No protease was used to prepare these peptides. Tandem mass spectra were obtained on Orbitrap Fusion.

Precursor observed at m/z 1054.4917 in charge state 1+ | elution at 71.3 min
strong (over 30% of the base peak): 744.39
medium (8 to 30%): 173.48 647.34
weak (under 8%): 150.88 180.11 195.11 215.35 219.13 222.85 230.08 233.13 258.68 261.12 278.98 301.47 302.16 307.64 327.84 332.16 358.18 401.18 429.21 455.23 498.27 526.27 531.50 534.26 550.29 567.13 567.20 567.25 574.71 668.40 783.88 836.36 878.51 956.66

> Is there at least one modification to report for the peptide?
Reportable modification: yes; oxidation on M2.

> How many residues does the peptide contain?
Its length is 9 residues.

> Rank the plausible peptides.
YM[Oxidation]PPPYASL
Estimated confidence: confident

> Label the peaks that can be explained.
  195.11 int. PP
  219.13 y2
  233.13 int. PY-CO
  261.12 int. PY
  332.16 int. PYA
  358.18 int. PPY
  429.21 int. PPYA
  455.23 int. PPPY
  526.27 int. PPPYA
  550.29 y5
  647.34 y6
  744.39 y7
  836.36 b7

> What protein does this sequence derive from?
E3 ubiquitin-protein ligase Arkadia (RNF111, Q6ZNA4), residues 645 to 653.

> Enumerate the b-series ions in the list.
b7.

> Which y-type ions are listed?
y2, y5, y6 and y7.